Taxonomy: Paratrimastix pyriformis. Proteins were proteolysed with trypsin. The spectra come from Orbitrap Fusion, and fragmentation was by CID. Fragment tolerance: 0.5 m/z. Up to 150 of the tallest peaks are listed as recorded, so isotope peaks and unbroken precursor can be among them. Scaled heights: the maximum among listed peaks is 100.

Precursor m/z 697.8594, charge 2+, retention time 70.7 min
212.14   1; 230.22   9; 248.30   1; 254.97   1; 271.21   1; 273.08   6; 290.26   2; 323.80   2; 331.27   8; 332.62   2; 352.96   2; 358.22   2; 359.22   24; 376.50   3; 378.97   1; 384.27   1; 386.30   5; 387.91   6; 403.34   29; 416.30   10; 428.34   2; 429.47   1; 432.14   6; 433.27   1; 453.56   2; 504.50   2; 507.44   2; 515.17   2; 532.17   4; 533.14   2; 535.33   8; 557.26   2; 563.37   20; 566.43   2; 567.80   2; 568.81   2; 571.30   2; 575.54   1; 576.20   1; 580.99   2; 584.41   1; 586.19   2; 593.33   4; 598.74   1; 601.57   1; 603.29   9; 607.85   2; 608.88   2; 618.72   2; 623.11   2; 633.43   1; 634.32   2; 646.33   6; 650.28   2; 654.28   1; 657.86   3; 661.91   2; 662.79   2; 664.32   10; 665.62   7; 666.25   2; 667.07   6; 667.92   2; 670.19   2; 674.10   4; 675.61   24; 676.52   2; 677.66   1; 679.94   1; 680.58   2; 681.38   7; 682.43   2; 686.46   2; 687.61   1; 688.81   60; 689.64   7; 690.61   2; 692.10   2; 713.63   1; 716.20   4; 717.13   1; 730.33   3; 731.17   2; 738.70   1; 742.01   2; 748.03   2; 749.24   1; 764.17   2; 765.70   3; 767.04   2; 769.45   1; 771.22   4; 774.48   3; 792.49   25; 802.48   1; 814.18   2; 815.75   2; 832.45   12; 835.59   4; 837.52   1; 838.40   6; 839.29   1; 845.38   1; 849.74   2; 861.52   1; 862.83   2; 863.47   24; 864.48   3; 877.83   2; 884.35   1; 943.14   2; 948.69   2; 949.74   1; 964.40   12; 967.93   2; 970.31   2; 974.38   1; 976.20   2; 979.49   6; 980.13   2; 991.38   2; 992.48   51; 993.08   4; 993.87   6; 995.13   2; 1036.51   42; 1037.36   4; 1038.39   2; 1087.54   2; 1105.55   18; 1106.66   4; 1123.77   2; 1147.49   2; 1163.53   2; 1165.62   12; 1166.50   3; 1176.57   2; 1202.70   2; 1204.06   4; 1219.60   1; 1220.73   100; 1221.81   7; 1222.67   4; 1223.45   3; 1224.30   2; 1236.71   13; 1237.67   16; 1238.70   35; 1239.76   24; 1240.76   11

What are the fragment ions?
290.26 -> y(2), 403.34 -> y(3), 603.29 -> y(5), 832.45 -> y(7), 979.49 -> y(8), 1036.51 -> y(9), 359.22 -> b(1), 416.30 -> b(2), 563.37 -> b(3), 664.32 -> b(4), 792.49 -> b(5), 863.47 -> b(6), 992.48 -> b(7), 1105.55 -> b(8), 1220.73 -> b(9), 386.30 -> y(3)-NH3, 646.33 -> b(4)-H2O, 774.48 -> b(5)-H2O, 1202.70 -> b(9)-H2O, 331.27 -> a(1), 535.33 -> a(3), 688.81 -> parent-H2O++, 864.48 -> b(6) iso1, 1037.36 -> y(9) iso1, 1106.66 -> b(8) iso1, 1221.81 -> b(9) iso1

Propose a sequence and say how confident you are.
(+229.16)-EGFTQAEIDR
Match probability: 99%
Next best: none

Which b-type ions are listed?
b1, b2, b3, b4, b5, b6, b7, b8 and b9.

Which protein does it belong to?
Xanthine and CO dehydrogenases maturation factor (PAPYR_7998, A0ABQ8UF04), residues 497 to 506.

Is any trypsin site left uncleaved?
None were missed.